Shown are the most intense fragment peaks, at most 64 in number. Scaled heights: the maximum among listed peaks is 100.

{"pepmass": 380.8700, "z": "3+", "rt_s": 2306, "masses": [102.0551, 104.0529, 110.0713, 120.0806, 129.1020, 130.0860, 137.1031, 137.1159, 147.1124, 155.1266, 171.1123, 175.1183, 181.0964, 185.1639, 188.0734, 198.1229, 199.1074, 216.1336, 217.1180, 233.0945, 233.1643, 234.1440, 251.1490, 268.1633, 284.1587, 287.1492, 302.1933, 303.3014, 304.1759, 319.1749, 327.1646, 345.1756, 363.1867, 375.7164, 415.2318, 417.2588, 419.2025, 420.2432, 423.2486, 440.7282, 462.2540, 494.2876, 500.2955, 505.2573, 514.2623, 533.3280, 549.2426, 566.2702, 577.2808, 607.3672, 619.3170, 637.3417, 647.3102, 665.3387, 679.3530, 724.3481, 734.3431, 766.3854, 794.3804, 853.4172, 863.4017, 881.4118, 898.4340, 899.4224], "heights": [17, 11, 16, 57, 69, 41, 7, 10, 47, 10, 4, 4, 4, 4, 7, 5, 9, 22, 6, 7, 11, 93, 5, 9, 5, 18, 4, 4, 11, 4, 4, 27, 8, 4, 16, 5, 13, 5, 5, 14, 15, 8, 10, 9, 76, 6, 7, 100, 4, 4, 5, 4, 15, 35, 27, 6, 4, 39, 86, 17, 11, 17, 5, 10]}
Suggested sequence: LFRFDVESK - 90%
PTMs: none | Monoisotopic mass: 1139.5975 Da | Mass error: -8.2 ppm | Matched intensity: 59% | Backbone bonds with an ion: 8 of 8 | Stretches of unproven order: none
Peak assignments: 566.2702 internal FRFD; 234.1440 y2; 514.2623 y8(2+); 129.1020 y1-18; 120.0806 immonium F; 147.1124 y1; 130.0860 y1-17; 345.1756 y3-18; 679.3530 b5; 216.1336 y2-18; 102.0551 immonium E; 462.2540 y4; 440.7282 y7(2+); 419.2025 internal RFD; 233.1643 a2; 304.1759 internal FR; 505.2573 y8-18(2+); 363.1867 y3; 724.3481 y6; 217.1180 y2-17; 417.2588 b3; 577.2808 y5

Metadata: Biological source: Homo sapiens. Sample conditions: strain: HEK293; material: cells; extract: total proteome; method: SILAC labelling; fraction: 07. The digestion used trypsin. Peptides were fragmented with HCD.